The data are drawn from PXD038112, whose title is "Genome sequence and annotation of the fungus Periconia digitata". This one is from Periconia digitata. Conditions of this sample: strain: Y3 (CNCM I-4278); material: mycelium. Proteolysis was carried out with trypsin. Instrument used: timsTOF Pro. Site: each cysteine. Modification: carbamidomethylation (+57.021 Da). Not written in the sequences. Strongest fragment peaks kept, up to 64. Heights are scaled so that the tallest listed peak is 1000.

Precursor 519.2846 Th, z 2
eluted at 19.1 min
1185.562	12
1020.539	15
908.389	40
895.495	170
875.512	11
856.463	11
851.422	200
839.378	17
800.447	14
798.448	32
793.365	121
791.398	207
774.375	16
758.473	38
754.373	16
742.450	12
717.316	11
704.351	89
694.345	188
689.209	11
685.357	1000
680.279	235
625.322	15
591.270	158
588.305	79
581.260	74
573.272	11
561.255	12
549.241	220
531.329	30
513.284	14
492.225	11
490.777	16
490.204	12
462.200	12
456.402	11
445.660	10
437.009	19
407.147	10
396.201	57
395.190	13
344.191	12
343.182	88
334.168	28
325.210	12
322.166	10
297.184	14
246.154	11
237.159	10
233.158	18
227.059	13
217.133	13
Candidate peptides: {"AAPIPGGIDAR": 0.99}
Formula: C45H76N14O14; Monoisotopic mass: 1036.5665 Da; Error: -11.5 ppm; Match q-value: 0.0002; From protein: Glycylpeptide N-tetradecanoyltransferase (PDIGIT_LOCUS9953, A0A9W4XWZ9); Position in protein: 535-545; Taxon: Periconia digitata; Measured neutral mass: 1036.555 Da; Residues whose order the peaks leave open: G6-D9, A10-R11
Peak identities:
246.154: y2
343.182: y7++
588.305: y6
685.357: y7
798.448: y8
895.495: y9
Another precursor seems to contribute: EDIMENMR [z=2] - y4 549.241, y5 680.279, y6 793.365, y7 908.389